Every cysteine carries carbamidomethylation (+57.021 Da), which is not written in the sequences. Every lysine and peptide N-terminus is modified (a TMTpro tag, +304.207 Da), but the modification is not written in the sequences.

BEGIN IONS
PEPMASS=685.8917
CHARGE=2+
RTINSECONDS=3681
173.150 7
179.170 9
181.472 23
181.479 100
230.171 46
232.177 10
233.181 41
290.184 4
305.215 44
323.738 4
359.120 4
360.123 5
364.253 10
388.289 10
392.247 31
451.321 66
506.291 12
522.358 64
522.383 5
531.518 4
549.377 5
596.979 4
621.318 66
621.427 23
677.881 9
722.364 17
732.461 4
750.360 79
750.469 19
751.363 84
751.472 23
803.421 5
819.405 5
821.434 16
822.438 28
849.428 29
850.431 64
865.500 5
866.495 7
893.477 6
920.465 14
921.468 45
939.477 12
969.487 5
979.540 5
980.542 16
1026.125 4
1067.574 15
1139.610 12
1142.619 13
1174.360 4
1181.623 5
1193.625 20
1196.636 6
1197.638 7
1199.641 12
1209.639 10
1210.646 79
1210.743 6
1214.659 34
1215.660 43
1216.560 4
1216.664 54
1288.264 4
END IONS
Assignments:
305.215  tag ion
359.120  int NDE
364.253  a1
392.247  b1
451.321  y1
506.291  b2
522.358  y2
621.318  b3
621.427  y3
722.364  a4
732.461  y4-18
750.360  b4
750.469  y4
821.434  a5
849.428  b5
865.500  y5
920.465  b6
979.540  y6
Peptide call: SNDEVAK, probability 0.99
Formula: C46[13C]14H101N11[15N]4O20
Mass error: -0.7 ppm
Explained intensity: 36%
Bonds covered: 6 of 6
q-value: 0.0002
Order taken from the database: none

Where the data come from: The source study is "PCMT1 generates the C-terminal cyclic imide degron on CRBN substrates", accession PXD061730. Species listed for the study: Homo sapiens and Mus musculus. Conditions of this sample: run type: fraction series; material: hippocampus; tmt channels: wild type and Crbn knockout mice (4 each); fraction: 10. enzyme=trypsin. Spectra from Orbitrap Eclipse, fragmentation method HCD.